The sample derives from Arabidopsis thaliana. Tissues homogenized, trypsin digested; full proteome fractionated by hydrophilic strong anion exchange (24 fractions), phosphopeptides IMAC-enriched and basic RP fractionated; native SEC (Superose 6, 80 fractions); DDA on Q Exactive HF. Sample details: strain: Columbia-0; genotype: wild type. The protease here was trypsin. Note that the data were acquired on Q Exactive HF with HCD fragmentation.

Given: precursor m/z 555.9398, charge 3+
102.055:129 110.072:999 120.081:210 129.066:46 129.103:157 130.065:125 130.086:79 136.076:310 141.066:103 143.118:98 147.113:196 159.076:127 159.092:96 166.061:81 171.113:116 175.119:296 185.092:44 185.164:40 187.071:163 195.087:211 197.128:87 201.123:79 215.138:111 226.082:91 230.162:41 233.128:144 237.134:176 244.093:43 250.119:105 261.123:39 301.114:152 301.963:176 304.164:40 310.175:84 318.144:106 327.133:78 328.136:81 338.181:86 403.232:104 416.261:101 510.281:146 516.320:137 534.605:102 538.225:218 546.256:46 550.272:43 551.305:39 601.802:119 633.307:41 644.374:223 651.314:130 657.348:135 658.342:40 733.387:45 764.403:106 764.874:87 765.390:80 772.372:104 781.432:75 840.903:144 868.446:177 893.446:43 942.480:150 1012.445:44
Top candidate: HGLDDLM[+15.9949]SHQLVER
Match probability: 99%
Modified residues: oxidation on M7
Mass error: +2.1 ppm
Matched intensity: 37%
Bonds covered: 10 of 13
Measured neutral mass: 1664.798 Da
Order taken from the database: L3-D5, M7-S8
Ions assigned: 102.055 (immonium E); 110.072 (immonium H); 175.119 (y1); 195.087 (b2); 304.164 (y2); 403.232 (y3); 516.320 (y4); 534.605 (parent-CH4SO^3+); 538.225 (b5); 550.272 (parent-NH3^3+); 633.307 (b6-H2O); 644.374 (y5); 651.314 (b6); 764.403 (y6-NH3); 764.874 (y13^2+); 781.432 (y6)